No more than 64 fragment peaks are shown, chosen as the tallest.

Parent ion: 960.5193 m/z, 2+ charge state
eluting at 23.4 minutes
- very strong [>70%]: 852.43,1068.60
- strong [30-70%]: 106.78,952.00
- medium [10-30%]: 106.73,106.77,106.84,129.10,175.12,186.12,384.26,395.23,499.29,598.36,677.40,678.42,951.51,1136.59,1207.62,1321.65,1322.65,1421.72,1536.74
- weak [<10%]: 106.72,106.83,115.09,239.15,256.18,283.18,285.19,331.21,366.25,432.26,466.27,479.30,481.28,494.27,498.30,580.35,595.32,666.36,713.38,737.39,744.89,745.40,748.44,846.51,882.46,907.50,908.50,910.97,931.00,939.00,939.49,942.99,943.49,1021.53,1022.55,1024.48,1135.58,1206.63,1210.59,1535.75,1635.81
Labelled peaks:
  175.12 y1
  239.15 b2-NH3
  256.18 b2
  432.26 y4
  481.28 b4-NH3
  498.30 b4
  580.35 b5-NH3
  744.89 b14++
  745.40 b14++ 13C
  852.43 y8
  910.97 y17++
  951.51 parent-H2O++
  952.00 parent-NH3++
  1024.48 y10
  1068.60 b10
  1210.59 y12
Interpretation: VRLEVISVGDGPHEVSAR 0.90
PTMs: none | Calculated mass: 1919.0225 Da | Share of listed intensity explained: 40% | Cleavages seen: 8 of 17 | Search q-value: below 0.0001 | From protein: Probable endolytic peptidoglycan transglycosylase RlpA (rlpA, B2UQM0) | Taxon: Akkermansia muciniphila | Order taken from the database: L3-E4, V5-I6, S7-V8, G9-D10, G11-E14, V15-A17
Apparently also in the isolation window: VGKVDVDANNGLAATYGVR, charge 2, m/z 960.01; its peaks: b3 285.19, y3 331.21, b4 384.26, y4 494.27, b5 499.29, y5 595.32, b6 598.36, y6 666.36, b7 713.38, y7 737.39, y9 907.50, y11 1135.58, y13 1321.65, y15 1535.75

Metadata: The sample derives from Akkermansia muciniphila ATCC BAA-835. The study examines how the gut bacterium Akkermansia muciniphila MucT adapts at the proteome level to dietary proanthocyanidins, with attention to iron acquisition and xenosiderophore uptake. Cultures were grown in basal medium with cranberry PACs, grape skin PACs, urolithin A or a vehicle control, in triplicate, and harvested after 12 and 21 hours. Protease for the digest: trypsin. The mass spectrometer used was Orbitrap Exploris 480, with HCD as the fragmentation method.